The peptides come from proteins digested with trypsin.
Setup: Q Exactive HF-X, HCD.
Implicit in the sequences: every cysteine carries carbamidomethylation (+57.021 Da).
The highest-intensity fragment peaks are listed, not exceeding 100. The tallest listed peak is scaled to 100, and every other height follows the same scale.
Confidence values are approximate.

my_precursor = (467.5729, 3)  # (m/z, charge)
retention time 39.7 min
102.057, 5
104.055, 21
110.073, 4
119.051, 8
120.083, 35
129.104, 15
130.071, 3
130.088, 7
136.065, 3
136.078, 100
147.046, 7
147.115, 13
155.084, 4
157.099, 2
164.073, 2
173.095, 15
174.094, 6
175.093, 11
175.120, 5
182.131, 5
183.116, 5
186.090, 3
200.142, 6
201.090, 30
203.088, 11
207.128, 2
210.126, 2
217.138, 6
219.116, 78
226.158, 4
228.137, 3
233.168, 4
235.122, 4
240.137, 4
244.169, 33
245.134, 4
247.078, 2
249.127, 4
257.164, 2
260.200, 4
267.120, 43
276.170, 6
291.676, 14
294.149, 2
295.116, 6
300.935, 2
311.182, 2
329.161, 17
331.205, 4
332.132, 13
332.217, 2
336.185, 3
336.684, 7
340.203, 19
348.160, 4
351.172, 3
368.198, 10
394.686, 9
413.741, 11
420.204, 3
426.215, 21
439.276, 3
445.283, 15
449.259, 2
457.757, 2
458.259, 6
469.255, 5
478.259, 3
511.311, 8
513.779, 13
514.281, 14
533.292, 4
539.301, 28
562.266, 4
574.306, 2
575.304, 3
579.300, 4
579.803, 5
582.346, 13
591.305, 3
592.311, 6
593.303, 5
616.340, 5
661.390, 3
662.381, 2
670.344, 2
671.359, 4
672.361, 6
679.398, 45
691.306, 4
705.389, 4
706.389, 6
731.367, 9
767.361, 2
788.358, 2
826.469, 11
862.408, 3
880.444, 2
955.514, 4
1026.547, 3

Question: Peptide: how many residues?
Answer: The peptide is 13 residues long.

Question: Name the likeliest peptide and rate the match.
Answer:
* RGDPLMDGSIDPK: 0.99

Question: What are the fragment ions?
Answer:
244.169	y2
539.301	b5
104.055	imm M
426.215	b4
329.161	b3
129.104	y1-H2O
147.115	y1
731.367	y7
130.088	y1-NH3
616.340	y6
226.158	y2-H2O
862.408	y8
670.344	b6
767.361	b7-H2O

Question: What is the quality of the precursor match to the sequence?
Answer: Calculated m/z 467.5661 implies an error of +14.5 ppm.

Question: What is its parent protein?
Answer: DNA-directed RNA polymerase subunit beta' (rpoC, P77839, Brochothrix thermosphacta), residues 1020 to 1032.